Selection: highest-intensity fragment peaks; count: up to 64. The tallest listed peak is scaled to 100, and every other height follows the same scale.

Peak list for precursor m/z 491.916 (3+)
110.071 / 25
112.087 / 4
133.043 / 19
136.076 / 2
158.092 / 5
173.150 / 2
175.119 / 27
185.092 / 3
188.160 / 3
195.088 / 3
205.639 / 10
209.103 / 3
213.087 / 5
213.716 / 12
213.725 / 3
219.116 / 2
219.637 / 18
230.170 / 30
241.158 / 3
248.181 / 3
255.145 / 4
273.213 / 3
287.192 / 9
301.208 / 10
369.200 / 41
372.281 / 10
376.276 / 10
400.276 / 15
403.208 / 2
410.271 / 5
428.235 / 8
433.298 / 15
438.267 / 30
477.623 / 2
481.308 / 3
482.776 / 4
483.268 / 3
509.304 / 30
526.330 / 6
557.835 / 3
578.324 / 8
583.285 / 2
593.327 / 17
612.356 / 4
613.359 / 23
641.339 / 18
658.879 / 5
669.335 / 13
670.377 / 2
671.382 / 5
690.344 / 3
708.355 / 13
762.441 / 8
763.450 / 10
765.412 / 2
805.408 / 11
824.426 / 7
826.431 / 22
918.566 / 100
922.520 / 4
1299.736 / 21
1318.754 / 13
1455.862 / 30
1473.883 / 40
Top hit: (tmt)-AHAC(cam)PDC(cam)GK(tmt) (high)
Modifications: a TMT 6/10/11-plex tag on the N-terminus, carbamidomethylation on C4, carbamidomethylation on C7 and a TMT 6/10/11-plex tag on K9; Monoisotopic mass: 1472.7270 Da; Intensity explained: 36%; Bond coverage: 8 of 8; Protein match: Histone-lysine N-methyltransferase PRDM16 (PRDM16, Q9HAZ2); Position in protein: 365-373; Organism: Homo sapiens; Precursor neutral mass: 1472.726 Da; Residues whose order the peaks leave open: none
Fragment ions:
110.071 / 25 imm H
112.087 / 4 unassigned
133.043 / 19 imm C(cam)
136.076 / 2 unassigned
158.092 / 5 unassigned
173.150 / 2 unassigned
175.119 / 27 unassigned
185.092 / 3 unassigned
188.160 / 3 unassigned
195.088 / 3 unassigned
205.639 / 10 unassigned
209.103 / 3 unassigned
213.087 / 5 unassigned
213.716 / 12 unassigned
213.725 / 3 unassigned
219.116 / 2 unassigned
219.637 / 18 b2 2+
230.170 / 30 cleaved tag
241.158 / 3 unassigned
248.181 / 3 unassigned
255.145 / 4 unassigned
273.213 / 3 a1
287.192 / 9 unassigned
301.208 / 10 b1
369.200 / 41 unassigned
372.281 / 10 unassigned
376.276 / 10 y1
400.276 / 15 unassigned
403.208 / 2 y5 2+
410.271 / 5 a2
428.235 / 8 unassigned
433.298 / 15 y2
438.267 / 30 b2
477.623 / 2 unassigned
481.308 / 3 a3
482.776 / 4 unassigned
483.268 / 3 unassigned
509.304 / 30 b3
526.330 / 6 unassigned
557.835 / 3 unassigned
578.324 / 8 unassigned
583.285 / 2 unassigned
593.327 / 17 y3
612.356 / 4 unassigned
613.359 / 23 unassigned
641.339 / 18 a4
658.879 / 5 unassigned
669.335 / 13 b4
670.377 / 2 unassigned
671.382 / 5 unassigned
690.344 / 3 y4-H2O
708.355 / 13 y4
762.441 / 8 unassigned
763.450 / 10 unassigned
765.412 / 2 unassigned
805.408 / 11 y5
824.426 / 7 unassigned
826.431 / 22 unassigned
918.566 / 100 unassigned
922.520 / 4 unassigned
1299.736 / 21 unassigned
1318.754 / 13 unassigned
1455.862 / 30 unassigned
1473.883 / 40 unassigned

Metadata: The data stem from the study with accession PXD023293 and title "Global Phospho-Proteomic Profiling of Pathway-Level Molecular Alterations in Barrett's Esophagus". This sample is of Homo sapiens origin. Sample details: material: esophageal biopsy; multiplexed: Barrett's esophagus, paired adjacent normal and non-Barrett's control biopsies. Digestion enzyme: trypsin. Measurements were performed with Q Exactive HF-X as the instrument. Peaks come from MaxQuant's processed lists, in which most multiply charged fragments are given as 1+.